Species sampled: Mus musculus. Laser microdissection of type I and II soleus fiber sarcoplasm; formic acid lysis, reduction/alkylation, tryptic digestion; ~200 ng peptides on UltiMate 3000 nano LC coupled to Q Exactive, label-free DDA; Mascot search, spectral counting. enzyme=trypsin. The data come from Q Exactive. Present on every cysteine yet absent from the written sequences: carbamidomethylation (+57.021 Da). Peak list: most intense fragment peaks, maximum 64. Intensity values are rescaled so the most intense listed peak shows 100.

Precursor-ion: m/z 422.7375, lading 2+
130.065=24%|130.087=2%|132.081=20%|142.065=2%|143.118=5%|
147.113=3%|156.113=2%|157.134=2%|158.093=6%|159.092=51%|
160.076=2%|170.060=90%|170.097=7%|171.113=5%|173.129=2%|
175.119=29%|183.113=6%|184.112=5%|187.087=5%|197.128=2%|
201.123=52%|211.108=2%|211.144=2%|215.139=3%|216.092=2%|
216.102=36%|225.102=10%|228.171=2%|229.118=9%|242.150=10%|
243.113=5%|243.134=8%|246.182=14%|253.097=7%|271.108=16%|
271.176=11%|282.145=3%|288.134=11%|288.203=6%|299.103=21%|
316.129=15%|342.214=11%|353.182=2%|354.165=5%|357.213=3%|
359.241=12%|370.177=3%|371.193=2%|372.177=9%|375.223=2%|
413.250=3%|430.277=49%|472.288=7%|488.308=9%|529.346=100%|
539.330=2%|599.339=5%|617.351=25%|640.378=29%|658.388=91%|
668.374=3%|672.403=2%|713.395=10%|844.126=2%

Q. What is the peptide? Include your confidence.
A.
- WEVAALR, very high, 99%

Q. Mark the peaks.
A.
m/z 529.35: y5
m/z 658.39: y6
m/z 201.12: int EV-CO
m/z 159.09: Imm-W
m/z 430.28: y4
m/z 640.38: y6-H2O
m/z 175.12: y1
m/z 316.13: b2
m/z 359.24: y3
m/z 271.18: y2-NH3
m/z 342.21: y3-NH3
m/z 288.13: a2
m/z 242.15: int VAA
m/z 229.12: int EV
m/z 288.20: y2
m/z 158.09: y1-NH3
m/z 171.11: int VA
m/z 143.12: int VA-CO
m/z 413.25: y4-NH3
m/z 371.19: int EVAA
m/z 211.11: int EV-H2O

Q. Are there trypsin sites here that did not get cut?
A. No missed cleavages.

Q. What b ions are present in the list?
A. b2.